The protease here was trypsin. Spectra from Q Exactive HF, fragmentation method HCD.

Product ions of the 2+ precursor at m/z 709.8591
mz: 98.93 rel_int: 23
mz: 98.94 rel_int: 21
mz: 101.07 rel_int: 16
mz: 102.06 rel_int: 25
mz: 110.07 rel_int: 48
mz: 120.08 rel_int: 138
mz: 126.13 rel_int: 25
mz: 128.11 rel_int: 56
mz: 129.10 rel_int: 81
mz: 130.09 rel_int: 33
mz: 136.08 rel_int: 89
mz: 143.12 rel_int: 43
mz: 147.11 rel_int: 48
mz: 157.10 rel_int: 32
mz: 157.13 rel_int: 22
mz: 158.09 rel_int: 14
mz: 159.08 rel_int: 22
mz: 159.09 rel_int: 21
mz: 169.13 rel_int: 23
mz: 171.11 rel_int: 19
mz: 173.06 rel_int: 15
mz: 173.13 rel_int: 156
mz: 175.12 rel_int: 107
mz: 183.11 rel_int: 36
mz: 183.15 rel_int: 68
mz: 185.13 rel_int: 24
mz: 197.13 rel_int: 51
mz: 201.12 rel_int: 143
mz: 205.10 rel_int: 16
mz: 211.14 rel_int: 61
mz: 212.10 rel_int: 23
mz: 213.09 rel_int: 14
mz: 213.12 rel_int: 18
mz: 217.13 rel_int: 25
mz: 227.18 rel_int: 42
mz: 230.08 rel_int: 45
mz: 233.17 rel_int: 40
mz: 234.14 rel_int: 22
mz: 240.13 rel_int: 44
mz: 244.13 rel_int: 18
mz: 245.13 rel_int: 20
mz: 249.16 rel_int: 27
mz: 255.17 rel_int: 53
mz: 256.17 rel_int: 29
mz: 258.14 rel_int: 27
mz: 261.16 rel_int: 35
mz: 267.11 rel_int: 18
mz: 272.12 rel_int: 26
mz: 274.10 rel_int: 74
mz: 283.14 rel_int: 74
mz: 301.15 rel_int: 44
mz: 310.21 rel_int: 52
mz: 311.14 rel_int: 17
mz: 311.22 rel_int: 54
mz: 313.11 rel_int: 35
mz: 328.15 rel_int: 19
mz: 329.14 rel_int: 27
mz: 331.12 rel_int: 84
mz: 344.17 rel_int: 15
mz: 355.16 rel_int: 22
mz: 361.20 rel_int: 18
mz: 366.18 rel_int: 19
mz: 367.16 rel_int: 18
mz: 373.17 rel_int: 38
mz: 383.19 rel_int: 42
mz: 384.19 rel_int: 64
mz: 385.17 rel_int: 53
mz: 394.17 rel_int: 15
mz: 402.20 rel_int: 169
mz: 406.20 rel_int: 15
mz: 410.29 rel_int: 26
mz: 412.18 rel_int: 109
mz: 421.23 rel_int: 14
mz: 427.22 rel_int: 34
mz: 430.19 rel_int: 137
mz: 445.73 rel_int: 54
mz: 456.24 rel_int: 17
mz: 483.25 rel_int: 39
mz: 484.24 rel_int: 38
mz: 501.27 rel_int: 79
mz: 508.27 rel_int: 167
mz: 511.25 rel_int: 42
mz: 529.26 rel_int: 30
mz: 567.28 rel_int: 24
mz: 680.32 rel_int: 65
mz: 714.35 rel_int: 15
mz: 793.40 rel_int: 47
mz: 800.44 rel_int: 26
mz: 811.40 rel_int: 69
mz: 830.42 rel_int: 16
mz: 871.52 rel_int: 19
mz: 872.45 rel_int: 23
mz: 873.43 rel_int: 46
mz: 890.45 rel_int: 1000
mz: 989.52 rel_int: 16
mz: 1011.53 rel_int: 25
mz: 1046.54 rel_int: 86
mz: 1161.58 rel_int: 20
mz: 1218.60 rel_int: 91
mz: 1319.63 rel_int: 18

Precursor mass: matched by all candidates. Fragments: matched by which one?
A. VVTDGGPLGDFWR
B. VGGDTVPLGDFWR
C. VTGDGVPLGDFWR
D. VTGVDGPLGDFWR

Option: C; peptide: VTGDGVPLGDFWR.

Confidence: near certain, 99%
Annotated peaks: y1+ at 175.12; y2+ at 361.20; y3+ at 508.27; y5+ at 680.32; y6+ at 793.40; y7+ at 890.45; y7++ at 445.73; y8+ at 989.52; y9+ at 1046.54; y10+ at 1161.58; y11+ at 1218.60; y12+ at 1319.63; b2+ at 201.12; b3+ at 258.14; b4+ at 373.17; b5+ at 430.19; b6+ at 529.26; y1-NH3+ at 158.09; y2-NH3+ at 344.17; y7-H2O+ at 872.45; y7-NH3+ at 873.43; b2-H2O+ at 183.11; b3-H2O+ at 240.13; b4-H2O+ at 355.16; b5-H2O+ at 412.18; b6-H2O+ at 511.25; a2+ at 173.13; a5+ at 402.20; a6+ at 501.27; internal-GV-CO at 129.10; internal-LG-CO at 143.12; internal-GV at 157.10; internal-TG at 159.08; internal-VP-CO at 169.13; internal-LG at 171.11; internal-GD at 173.06; internal-PL-CO at 183.15; internal-VP at 197.13; internal-PL at 211.14; internal-GDG at 230.08; internal-DGV at 272.12; internal-TGD at 274.10; internal-VPL at 310.21; internal-GDGV at 329.14; internal-TGDG at 331.12; internal-PLGD at 383.19; F immonium at 120.08; W immonium at 159.09